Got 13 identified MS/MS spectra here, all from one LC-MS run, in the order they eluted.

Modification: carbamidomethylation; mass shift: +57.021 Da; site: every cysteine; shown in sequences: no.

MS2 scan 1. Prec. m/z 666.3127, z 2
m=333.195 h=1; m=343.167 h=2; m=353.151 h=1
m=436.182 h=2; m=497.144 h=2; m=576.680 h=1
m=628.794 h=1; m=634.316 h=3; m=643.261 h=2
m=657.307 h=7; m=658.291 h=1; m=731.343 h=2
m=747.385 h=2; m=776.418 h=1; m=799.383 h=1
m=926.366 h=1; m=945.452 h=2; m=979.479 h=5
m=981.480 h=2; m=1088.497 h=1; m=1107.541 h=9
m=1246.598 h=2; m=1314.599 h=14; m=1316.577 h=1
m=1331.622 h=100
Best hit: SHQTMLQETTR
Posterior probability: 90%
Intensity explained: 78% | Bond coverage: 4 of 10 | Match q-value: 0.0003 | Taxon: Periconia digitata | Residues whose order the peaks leave open: S1-H2, T4-M5, Q7-R11
Ion assignments: 634.316 is y5 | 747.385 is y6 +L | 979.479 is y8 +TM | 1107.541 is y9 +Q | 353.151 is b3 +SHQ | 436.182 is b4-H2O | 657.307 is precursor-H2O++ | 1331.622 is precursor

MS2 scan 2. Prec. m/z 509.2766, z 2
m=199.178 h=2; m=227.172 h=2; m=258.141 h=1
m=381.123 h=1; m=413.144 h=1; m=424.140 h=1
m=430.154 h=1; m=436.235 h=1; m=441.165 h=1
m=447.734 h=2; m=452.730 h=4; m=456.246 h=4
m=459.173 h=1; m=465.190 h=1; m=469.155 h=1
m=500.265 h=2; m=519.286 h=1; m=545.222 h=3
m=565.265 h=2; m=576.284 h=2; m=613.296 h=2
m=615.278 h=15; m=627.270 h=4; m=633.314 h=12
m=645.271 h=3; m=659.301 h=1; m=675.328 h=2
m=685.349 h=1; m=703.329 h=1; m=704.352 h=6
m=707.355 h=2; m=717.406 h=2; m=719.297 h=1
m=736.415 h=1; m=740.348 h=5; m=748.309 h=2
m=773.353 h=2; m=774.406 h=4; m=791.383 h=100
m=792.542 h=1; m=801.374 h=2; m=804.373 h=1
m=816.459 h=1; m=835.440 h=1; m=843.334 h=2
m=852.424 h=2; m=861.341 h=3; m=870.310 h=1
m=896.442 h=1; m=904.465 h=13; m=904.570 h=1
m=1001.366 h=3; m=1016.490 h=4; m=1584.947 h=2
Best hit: IISAGGDASVK
Posterior probability: 99%
Intensity explained: 58% | Bond coverage: 5 of 10 | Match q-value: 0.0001 | Taxon: Periconia digitata | Residues whose order the peaks leave open: G5-A8, S9-K11
Ion assignments: 633.314 is y7 | 704.352 is y8 +A | 791.383 is y9 +S | 904.465 is y10 +I | 227.172 is b2 +II | 685.349 is b8 | 199.178 is a2 | 258.141 is int. ASV

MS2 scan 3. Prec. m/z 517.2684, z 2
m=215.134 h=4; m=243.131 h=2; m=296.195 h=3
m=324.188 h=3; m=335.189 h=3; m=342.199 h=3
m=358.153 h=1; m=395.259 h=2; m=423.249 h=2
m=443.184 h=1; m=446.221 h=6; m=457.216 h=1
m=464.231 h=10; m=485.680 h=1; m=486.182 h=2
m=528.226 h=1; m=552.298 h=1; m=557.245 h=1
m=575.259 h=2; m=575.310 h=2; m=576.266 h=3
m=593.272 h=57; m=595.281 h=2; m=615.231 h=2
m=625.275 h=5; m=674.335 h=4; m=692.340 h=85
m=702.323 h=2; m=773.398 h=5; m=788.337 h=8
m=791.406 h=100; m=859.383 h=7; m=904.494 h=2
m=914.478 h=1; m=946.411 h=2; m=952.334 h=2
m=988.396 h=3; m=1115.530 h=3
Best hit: EIVVEETSK
Posterior probability: 99%
Intensity explained: 84% | Bond coverage: 6 of 8 | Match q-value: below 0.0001 | Taxon: Periconia digitata | Residues whose order the peaks leave open: T7-K9
Ion assignments: 335.189 is y3 +TSK | 464.231 is y4 +E | 593.272 is y5 +E | 692.340 is y6 +V | 791.406 is y7 +V | 904.494 is y8 +I | 243.131 is b2 +EI | 342.199 is b3 +V | 446.221 is y4-H2O | 575.259 is y5-H2O | 674.335 is y6-H2O | 773.398 is y7-H2O | 324.188 is b3-H2O | 552.298 is b5-H2O | 215.134 is a2

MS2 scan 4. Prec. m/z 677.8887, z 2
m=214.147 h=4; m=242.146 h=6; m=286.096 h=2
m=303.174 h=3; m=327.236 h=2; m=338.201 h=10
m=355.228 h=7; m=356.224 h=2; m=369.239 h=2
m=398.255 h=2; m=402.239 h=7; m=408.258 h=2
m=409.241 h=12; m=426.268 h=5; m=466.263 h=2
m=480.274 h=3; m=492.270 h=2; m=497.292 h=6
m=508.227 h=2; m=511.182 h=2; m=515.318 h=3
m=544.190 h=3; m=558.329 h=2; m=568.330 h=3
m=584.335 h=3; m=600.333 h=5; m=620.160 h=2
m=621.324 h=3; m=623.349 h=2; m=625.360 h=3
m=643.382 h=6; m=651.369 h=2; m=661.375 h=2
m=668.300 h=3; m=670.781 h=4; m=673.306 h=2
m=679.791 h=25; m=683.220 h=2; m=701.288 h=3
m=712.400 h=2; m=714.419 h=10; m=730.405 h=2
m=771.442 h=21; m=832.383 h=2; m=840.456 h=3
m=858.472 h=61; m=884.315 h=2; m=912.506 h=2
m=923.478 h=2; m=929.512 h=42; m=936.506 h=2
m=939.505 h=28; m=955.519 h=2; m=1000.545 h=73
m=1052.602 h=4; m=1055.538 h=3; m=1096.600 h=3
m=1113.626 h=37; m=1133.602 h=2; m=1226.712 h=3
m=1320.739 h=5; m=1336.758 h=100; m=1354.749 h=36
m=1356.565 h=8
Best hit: QLIAASGAQLVQR
Posterior probability: 99%
Intensity explained: 54% | Bond coverage: 11 of 12 | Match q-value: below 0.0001 | Taxon: Periconia digitata | Residues whose order the peaks leave open: Q12-R13
Ion assignments: 303.174 is y2 +QR | 402.239 is y3 +V | 643.382 is y5 +QL | 714.419 is y6 +A | 771.442 is y7 +G | 858.472 is y8 +S | 929.512 is y9 +A | 1000.545 is y10 +A | 1113.626 is y11 +I | 1226.712 is y12 +L | 242.146 is b2 +QL | 355.228 is b3 +I | 426.268 is b4 +A | 584.335 is b6 +AS | 712.400 is b8 +GA | 840.456 is b9 +Q | 1052.602 is b11 +LV | 1096.600 is y11-NH3 | 338.201 is b3-NH3 | 408.258 is b4-H2O | 409.241 is b4-NH3 | 480.274 is b5-NH3 | 623.349 is b7-H2O | 936.506 is b10-NH3 | 327.236 is a3

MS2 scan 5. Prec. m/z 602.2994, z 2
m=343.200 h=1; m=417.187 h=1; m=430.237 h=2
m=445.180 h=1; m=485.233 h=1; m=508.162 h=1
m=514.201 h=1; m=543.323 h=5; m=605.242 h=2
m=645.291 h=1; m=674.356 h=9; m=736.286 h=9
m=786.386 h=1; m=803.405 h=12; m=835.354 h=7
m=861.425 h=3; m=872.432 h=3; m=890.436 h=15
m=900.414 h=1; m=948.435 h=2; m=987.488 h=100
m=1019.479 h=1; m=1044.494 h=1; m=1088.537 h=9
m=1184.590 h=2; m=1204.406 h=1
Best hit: LAALVMDEADR
Posterior probability: 90%
Intensity explained: 11% | Bond coverage: 5 of 10 | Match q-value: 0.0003 | Taxon: Periconia digitata | Residues whose order the peaks leave open: L1-A2, D7-R11
Ion assignments: 605.242 is y5 | 736.286 is y6 +M | 835.354 is y7 +V | 948.435 is y8 +L | 1019.479 is y9 +A

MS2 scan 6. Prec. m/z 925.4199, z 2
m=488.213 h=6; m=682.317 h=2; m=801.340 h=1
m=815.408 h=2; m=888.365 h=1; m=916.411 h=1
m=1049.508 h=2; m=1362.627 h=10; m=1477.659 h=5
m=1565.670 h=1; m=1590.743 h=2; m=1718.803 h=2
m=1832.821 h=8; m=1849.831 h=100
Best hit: MQLDPSESFNNQGNLR
Posterior probability: 90%
Intensity explained: 93% | Bond coverage: 7 of 15 | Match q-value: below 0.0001 | Taxon: Periconia digitata | Residues whose order the peaks leave open: P5-E7, N10-R16
Ion assignments: 815.408 is y7 | 1049.508 is y9 +SF | 1362.627 is y12 +PSE | 1477.659 is y13 +D | 1590.743 is y14 +L | 1718.803 is y15 +Q | 488.213 is b4 | 801.340 is b7 +PSE | 888.365 is b8 +S | 916.411 is precursor-H2O++ | 1849.831 is precursor

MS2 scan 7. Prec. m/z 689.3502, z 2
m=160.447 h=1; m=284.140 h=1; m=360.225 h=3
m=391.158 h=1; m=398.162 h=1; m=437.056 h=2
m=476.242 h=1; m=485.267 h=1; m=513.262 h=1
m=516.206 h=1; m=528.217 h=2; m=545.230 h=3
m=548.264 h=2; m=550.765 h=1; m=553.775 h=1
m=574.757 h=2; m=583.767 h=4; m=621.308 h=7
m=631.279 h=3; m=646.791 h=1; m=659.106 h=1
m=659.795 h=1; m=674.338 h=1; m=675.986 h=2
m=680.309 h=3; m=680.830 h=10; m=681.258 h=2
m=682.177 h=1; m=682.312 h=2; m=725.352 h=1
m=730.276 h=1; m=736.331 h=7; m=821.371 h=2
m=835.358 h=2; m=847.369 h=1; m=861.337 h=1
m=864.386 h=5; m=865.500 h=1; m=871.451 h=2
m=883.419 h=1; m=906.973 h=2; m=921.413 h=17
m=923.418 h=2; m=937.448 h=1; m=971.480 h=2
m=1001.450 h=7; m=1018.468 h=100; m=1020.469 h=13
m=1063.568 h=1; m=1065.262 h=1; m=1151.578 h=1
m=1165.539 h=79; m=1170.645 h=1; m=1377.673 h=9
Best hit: IVFPGQDFNNAR
Posterior probability: 99%
Intensity explained: 74% | Bond coverage: 6 of 11 | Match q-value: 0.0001 | Taxon: Periconia digitata | Residues whose order the peaks leave open: I1-V2, F8-R12
Ion assignments: 621.308 is y5 | 736.331 is y6 +D | 864.386 is y7 +Q | 921.413 is y8 +G | 1018.468 is y9 +P | 1165.539 is y10 +F | 360.225 is b3 +IVF | 847.369 is y7-NH3 | 1001.450 is y9-NH3 | 574.757 is y10-NH3++ | 680.830 is precursor-NH3++ | 391.158 is int. QDF | 398.162 is int. PGQD | 545.230 is int. PGQDF

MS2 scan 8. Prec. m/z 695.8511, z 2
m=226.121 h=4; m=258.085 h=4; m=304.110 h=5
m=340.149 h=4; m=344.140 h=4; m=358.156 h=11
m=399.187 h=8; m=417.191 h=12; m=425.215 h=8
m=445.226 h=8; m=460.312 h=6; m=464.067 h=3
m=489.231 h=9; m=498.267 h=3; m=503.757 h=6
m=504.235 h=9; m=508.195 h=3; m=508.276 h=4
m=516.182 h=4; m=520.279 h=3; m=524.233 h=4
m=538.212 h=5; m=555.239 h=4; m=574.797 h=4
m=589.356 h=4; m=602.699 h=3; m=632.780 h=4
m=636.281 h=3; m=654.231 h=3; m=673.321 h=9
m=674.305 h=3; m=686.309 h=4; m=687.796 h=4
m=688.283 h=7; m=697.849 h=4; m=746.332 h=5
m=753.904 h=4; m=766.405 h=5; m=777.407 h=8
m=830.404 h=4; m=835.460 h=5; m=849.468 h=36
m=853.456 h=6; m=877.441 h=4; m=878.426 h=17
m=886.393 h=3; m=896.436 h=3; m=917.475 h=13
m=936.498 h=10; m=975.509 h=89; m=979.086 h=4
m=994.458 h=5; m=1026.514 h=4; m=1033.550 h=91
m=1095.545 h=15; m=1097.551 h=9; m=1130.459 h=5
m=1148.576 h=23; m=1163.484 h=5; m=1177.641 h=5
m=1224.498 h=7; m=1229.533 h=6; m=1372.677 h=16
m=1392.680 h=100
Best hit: EIDPSPYEVLTK
Posterior probability: 99%
Intensity explained: 30% | Bond coverage: 6 of 11 | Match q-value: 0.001 | Taxon: Periconia digitata | Residues whose order the peaks leave open: E1-I2, P6-Y7, V9-K12
Ion assignments: 460.312 is y4 | 589.356 is y5 +E | 849.468 is y7 +PY | 936.498 is y8 +S | 1033.550 is y9 +P | 1148.576 is y10 +D | 574.797 is y10++ | 358.156 is b3 +EID | 508.276 is y9-H2O++ | 340.149 is b3-H2O | 524.233 is b5-H2O | 489.231 is int. PYEV

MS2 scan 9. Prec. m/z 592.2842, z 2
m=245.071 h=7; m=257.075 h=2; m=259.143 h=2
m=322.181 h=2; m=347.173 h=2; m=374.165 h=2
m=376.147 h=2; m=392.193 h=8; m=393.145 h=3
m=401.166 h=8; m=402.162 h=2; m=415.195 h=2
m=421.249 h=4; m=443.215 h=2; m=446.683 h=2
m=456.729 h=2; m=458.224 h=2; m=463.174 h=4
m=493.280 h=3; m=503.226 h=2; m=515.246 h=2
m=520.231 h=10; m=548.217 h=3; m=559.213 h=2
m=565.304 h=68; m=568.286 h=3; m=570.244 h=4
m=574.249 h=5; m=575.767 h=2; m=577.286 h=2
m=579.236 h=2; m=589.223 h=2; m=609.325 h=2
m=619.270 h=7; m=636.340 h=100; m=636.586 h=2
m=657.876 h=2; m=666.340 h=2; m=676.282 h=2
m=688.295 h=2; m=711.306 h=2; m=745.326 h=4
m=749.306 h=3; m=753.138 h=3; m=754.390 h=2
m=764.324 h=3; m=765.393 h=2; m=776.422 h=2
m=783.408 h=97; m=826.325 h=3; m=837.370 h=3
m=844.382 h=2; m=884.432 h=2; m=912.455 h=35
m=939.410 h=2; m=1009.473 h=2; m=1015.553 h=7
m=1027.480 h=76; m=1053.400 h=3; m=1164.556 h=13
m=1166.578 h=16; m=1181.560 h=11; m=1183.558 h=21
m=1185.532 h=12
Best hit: GVDEFAGSVFR
Posterior probability: 99%
Intensity explained: 71% | Bond coverage: 9 of 10 | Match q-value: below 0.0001 | Taxon: Periconia digitata | Residues whose order the peaks leave open: G1-V2
Ion assignments: 322.181 is y2 +FR | 421.249 is y3 +V | 565.304 is y5 +GS | 636.340 is y6 +A | 783.408 is y7 +F | 912.455 is y8 +E | 456.729 is y8++ | 1027.480 is y9 +D | 401.166 is b4 | 619.270 is b6 +FA | 676.282 is b7 +G | 1009.473 is b10 +SVF | 765.393 is y7-H2O | 745.326 is b8-H2O | 844.382 is b9-H2O | 1183.558 is precursor

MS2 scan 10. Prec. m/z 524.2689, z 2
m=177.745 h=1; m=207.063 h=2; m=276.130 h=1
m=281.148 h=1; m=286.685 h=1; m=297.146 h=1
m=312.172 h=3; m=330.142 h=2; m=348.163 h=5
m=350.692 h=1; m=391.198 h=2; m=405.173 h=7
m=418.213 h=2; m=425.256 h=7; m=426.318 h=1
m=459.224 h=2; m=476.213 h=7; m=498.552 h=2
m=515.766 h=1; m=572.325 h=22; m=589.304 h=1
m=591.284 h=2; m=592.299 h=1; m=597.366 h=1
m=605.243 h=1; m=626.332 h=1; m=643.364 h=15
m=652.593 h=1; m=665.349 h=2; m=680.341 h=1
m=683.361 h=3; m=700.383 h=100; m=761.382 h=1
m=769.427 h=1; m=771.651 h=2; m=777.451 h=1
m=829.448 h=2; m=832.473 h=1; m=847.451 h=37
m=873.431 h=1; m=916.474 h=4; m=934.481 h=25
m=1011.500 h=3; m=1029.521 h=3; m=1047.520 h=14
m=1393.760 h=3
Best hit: [Acetyl]-ASFGAFLHR
Posterior probability: 99%
Intensity explained: 80% | Bond coverage: 8 of 8 | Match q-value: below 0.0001 | Taxon: Periconia digitata | Residues whose order the peaks leave open: none
Ion assignments: 312.172 is y2 +HR | 425.256 is y3 +L | 572.325 is y4 +F | 643.364 is y5 +A | 700.383 is y6 +G | 350.692 is y6++ | 847.451 is y7 +F | 934.481 is y8 +S | 405.173 is b4 | 476.213 is b5 +A | 873.431 is b8 +FLH | 626.332 is y5-NH3 | 683.361 is y6-NH3 | 916.474 is y8-H2O | 459.224 is y8-NH3++ | 330.142 is b3-H2O | 515.766 is precursor-NH3++ | 276.130 is int. FGA

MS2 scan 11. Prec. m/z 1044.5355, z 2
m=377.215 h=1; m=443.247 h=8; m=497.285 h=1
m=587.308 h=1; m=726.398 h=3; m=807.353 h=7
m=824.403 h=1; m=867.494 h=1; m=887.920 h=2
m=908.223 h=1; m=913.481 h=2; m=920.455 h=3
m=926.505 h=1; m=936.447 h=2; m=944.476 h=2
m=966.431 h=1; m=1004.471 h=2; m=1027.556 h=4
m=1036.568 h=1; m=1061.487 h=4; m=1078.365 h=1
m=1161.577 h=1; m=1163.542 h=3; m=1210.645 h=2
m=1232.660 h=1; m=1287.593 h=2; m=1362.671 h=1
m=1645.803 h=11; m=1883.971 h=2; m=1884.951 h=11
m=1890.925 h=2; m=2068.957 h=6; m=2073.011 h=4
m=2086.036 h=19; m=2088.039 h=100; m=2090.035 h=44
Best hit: SLLEPSVTVTGPDGAMLSGEK
Posterior probability: 90%
Intensity explained: 53% | Bond coverage: 7 of 20 | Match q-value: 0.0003 | Taxon: Periconia digitata | Residues whose order the peaks leave open: S1-L2, P5-V7, T8-V9, P12-K21
Ion assignments: 1004.471 is y10 | 1061.487 is y11 +G | 1362.671 is y14 +TVT | 1645.803 is y17 +PSV | 887.920 is y18++ +E | 944.476 is y19++ +L | 443.247 is b4 | 726.398 is b7 +PSV | 926.505 is b9 +TV | 1027.556 is b10 +T | 2088.039 is precursor

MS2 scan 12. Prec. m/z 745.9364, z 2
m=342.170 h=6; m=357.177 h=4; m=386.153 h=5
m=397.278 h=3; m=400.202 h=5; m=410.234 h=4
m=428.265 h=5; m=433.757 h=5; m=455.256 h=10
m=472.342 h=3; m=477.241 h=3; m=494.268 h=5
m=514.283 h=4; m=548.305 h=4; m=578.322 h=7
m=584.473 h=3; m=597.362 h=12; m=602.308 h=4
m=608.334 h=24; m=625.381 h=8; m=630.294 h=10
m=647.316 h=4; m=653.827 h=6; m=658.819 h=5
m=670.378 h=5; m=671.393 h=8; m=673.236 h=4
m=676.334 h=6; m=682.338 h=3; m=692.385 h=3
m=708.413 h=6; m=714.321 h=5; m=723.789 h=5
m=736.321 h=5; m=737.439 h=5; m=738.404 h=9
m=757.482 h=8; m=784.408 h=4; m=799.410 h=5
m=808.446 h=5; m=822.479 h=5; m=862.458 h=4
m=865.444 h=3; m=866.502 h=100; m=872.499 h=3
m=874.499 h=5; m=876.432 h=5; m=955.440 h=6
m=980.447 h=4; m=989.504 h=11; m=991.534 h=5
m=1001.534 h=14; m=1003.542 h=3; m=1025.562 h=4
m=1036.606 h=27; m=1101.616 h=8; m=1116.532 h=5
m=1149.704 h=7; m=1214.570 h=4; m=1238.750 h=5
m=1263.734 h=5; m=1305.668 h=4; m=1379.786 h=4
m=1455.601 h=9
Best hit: LNNLGIPVPGVEIR
Posterior probability: 90%
Intensity explained: 40% | Bond coverage: 5 of 13 | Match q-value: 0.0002 | Taxon: Periconia digitata | Residues whose order the peaks leave open: L1-N2, G5-I6, P7-V8, P9-R14
Ion assignments: 670.378 is y6 | 866.502 is y8 +PV | 433.757 is y8++ | 1036.606 is y10 +GI | 1149.704 is y11 +L | 1263.734 is y12 +N | 342.170 is b3 +LNN | 455.256 is b4 +L | 494.268 is b5-H2O | 608.334 is b6-NH3

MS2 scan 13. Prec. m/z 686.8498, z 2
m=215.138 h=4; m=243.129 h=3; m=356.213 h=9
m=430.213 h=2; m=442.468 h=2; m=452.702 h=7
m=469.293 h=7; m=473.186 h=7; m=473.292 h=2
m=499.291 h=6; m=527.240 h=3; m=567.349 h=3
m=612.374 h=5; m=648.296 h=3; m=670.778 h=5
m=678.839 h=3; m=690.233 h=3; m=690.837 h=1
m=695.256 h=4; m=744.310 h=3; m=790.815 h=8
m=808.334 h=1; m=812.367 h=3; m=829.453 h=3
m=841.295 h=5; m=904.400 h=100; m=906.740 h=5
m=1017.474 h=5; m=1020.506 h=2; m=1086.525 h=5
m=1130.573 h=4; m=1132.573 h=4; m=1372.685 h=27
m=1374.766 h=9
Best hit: LELLPFDDPEGK
Posterior probability: 90%
Intensity explained: 64% | Bond coverage: 3 of 11 | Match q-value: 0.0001 | Taxon: Periconia digitata | Residues whose order the peaks leave open: L1-E2, P5-K12
Ion assignments: 904.400 is y8 | 452.702 is y8++ | 1017.474 is y9 +L | 1130.573 is y10 +L | 243.129 is b2 +LE | 356.213 is b3 +L | 469.293 is b4 +L | 527.240 is y5-H2O | 215.138 is a2 | 1372.685 is precursor

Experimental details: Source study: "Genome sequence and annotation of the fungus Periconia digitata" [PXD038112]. The material is from Periconia digitata. Recorded for this sample: strain: Y3 (CNCM I-4278); material: mycelium. Digest: trypsin. Instrument of acquisition: timsTOF Pro.